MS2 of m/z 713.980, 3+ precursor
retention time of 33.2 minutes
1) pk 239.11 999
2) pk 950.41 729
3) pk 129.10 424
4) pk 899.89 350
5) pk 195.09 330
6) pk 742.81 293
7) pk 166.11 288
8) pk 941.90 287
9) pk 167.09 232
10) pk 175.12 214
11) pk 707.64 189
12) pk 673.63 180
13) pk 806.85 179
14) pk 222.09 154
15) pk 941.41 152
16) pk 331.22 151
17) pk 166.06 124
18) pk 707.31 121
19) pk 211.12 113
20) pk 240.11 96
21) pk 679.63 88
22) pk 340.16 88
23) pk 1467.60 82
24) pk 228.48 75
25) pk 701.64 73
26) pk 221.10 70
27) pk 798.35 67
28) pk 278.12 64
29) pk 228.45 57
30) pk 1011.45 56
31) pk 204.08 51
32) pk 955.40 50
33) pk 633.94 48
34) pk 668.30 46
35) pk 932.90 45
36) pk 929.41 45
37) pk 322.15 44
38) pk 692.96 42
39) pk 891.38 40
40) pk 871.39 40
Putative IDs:
  THTGEKPFQCEFEGCDRR - 0.90
Chemical formula: C89H134N28O30S2
Calculated mass: 2138.9262 Da
Bond coverage: 4 of 17
Source protein: Zinc finger protein ZIC 2 (ZIC2, O95409)
Organism: Homo sapiens
Residues the ladder does not order: T1-H2, G4-D16
Explained peaks: 166.11 -> y2(2+), 175.12 -> y1, 211.12 -> a2, 221.10 -> b2-H2O, 239.11 -> b2, 322.15 -> b3-H2O, 331.22 -> y2, 340.16 -> b3

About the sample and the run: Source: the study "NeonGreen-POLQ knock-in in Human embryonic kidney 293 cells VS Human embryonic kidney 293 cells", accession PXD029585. The sample material stems from Homo sapiens. Conditions of this sample: strain: HEK-293T; material: nuclear extract; extract: mNeonGreen-Trap immunoprecipitation. The proteins had been digested by trypsin. Precursors were fragmented using HCD; instrument: Orbitrap Exploris 480.